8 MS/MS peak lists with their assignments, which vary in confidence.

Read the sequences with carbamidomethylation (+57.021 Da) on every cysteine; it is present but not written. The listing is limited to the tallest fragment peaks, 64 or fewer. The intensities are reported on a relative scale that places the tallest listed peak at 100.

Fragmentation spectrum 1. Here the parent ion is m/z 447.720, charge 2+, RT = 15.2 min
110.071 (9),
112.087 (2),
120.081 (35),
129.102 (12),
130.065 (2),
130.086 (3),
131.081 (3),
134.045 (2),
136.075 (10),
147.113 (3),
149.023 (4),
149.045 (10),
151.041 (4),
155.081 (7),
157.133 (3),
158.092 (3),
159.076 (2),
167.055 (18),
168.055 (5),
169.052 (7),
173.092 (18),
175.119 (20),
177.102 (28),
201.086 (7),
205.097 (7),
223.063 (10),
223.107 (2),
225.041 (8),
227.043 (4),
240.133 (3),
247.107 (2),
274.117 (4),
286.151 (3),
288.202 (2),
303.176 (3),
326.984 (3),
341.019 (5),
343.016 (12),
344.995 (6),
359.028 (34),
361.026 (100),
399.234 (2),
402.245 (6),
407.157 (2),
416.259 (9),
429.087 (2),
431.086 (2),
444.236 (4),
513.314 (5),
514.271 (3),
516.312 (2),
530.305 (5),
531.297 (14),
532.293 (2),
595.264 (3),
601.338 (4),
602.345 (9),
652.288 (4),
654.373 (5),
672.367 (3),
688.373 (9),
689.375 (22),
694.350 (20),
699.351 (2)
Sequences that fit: {"AEYDQIR": 0.75, "AEYDQLR": 0.05}
Peak annotations for the leading candidate:
imm. R-NH3 112.087
imm. Y 136.075
y_1-NH3 158.092
a_2 173.092
y_1 175.119
b_2 201.086
y_2 288.202
y_3-NH3 399.234
y_3 416.259
y_5 694.350

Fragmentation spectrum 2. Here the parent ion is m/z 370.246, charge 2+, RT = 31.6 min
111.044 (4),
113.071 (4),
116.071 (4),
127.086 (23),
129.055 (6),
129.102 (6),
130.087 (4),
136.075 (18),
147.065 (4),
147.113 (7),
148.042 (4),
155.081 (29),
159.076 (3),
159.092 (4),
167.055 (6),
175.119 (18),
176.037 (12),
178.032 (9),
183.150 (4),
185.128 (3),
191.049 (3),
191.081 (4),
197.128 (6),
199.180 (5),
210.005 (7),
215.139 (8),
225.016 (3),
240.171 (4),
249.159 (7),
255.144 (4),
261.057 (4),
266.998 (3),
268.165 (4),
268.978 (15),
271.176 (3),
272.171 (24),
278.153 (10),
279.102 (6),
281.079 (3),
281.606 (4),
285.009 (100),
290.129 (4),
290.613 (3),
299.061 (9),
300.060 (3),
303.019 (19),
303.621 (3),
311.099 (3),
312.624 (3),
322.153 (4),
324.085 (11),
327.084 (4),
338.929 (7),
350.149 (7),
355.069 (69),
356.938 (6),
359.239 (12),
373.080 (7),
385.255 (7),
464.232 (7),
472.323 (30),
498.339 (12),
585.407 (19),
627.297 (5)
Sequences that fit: not identified

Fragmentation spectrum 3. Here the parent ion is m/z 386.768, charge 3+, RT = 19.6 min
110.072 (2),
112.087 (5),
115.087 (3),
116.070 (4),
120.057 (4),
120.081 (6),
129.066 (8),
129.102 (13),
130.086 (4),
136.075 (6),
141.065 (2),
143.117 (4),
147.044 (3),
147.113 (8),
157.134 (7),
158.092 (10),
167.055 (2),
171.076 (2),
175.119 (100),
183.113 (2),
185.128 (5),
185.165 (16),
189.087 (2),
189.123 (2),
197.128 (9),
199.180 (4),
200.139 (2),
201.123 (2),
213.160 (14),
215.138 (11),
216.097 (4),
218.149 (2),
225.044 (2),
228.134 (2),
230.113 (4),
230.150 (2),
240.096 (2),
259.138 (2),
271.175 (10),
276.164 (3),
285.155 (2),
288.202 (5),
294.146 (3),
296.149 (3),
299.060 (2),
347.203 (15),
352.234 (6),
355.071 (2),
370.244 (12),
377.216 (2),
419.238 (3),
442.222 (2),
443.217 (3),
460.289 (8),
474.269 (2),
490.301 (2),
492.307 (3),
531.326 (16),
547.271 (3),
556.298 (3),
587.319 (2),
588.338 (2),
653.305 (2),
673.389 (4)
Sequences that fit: none found

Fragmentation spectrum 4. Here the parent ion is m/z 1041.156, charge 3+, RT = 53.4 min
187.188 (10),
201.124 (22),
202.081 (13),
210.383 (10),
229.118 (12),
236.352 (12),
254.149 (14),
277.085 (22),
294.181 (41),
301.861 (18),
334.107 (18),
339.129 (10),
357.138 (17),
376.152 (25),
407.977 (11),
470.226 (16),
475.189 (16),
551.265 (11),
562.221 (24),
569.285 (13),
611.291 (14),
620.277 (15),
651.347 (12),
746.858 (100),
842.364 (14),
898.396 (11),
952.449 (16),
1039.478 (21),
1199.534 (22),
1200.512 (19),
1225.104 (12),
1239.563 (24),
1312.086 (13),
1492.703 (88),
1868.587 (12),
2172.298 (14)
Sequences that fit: {"DLM(+15.99)EGLANNSPDGSIVPGVAESWDNKDFK": 0.90}
Peak annotations:
a_2 201.124
internal NS 202.081
b_2 229.118
internal VPG 254.149
internal M(+15.99)E 277.085
y_2 294.181
internal M(+15.99)EG 334.107
internal SPDG 357.138
b_3 376.152
internal PDGSI 470.226
b_5 562.221
y_5 651.347
y_13 2+ 746.858
b_8-H2O 842.364
y_7 952.449
y_8 1039.478
y_10 1239.563
y_13 1492.703

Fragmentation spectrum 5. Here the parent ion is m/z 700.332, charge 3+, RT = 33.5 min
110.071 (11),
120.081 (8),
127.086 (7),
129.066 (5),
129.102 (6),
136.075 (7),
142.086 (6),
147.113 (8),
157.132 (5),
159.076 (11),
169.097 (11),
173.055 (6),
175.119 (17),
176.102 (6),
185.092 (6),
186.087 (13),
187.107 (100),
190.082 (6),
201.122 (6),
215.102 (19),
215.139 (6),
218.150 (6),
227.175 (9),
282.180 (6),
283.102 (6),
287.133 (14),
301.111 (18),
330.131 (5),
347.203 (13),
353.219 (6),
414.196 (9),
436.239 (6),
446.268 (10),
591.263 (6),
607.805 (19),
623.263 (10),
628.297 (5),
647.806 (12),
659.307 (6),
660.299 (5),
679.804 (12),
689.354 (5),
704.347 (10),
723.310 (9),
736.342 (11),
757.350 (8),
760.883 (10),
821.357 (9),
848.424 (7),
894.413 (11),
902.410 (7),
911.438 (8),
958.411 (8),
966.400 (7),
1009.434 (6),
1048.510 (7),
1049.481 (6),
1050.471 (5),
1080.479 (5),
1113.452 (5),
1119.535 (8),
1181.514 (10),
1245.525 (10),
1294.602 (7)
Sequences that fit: {"DVDGQLLITADHGNAEQM(+15.99)R": 0.95}
Peak annotations:
imm. H 110.071
y_1 175.119
a_2 187.107
b_2 215.102
internal DGQ 301.111
b_3 330.131
internal DGQL 414.196
y_11-CH4SO 2+ 591.263
y_11 2+ 623.263
b_6 628.297
y_12-CH4SO 2+ 647.806
y_12 2+ 679.804
y_13-CH4SO 2+ 704.347
y_13 2+ 736.342
b_15 2+ 760.883
y_7 821.357
y_15-NH3 2+ 848.424
y_8-CH4SO 894.413
y_8 958.411
y_10-CH4SO 1080.479
y_11 1245.525

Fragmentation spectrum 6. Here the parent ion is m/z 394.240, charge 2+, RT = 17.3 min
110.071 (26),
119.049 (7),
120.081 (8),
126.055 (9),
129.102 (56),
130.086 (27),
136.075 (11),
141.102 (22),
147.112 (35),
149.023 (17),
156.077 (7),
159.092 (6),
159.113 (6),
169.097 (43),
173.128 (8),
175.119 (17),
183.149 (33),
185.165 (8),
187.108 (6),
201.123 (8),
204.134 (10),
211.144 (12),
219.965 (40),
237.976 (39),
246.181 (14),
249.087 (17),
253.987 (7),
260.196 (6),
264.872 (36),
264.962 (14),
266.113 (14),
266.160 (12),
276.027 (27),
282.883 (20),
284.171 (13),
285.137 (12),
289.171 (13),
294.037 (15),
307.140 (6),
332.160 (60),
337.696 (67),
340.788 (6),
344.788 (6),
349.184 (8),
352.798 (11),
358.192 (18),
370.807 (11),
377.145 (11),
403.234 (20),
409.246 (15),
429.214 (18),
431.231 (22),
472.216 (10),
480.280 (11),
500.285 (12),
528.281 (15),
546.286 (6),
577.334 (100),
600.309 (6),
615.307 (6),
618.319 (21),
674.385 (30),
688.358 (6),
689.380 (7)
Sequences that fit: {"LPAM(+15.99)LVK": 0.65}
Peak annotations:
y_1-H2O 129.102
y_1-NH3 130.086
y_1 147.112
a_2 183.149
b_2 211.144
y_2 246.181
y_5 2+ 289.171
internal AM(+15.99)L 332.160
y_6 2+ 337.696
b_4 429.214
internal AM(+15.99)LV 431.231
internal PAM(+15.99)LV 528.281
y_5 577.334
y_6 674.385

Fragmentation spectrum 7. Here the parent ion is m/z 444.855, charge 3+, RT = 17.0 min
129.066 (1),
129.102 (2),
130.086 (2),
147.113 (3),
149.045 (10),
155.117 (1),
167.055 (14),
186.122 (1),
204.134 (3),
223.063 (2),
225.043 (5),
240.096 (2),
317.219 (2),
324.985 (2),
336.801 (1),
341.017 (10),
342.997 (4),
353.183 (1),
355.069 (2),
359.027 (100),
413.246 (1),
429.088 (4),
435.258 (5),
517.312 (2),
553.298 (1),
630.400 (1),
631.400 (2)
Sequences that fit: no reliable match

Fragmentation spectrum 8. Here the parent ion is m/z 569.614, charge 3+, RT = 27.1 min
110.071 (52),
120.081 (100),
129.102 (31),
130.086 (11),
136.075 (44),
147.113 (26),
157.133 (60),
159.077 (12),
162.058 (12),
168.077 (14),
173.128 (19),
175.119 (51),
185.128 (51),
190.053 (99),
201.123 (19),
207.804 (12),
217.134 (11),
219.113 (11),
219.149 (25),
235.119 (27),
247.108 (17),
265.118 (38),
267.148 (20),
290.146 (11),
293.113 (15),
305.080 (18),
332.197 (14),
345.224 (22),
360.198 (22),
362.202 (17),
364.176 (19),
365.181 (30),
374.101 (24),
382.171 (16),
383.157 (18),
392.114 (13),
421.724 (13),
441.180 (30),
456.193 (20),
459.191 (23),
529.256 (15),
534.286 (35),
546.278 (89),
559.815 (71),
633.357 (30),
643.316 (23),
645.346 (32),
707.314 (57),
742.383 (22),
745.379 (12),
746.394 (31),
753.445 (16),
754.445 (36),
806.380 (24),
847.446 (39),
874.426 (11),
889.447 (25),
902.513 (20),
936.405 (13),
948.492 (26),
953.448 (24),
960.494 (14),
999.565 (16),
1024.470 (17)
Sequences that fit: no peptide assigned

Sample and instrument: Digestion protease: trypsin. Precursors were fragmented using HCD; instrument: Q Exactive.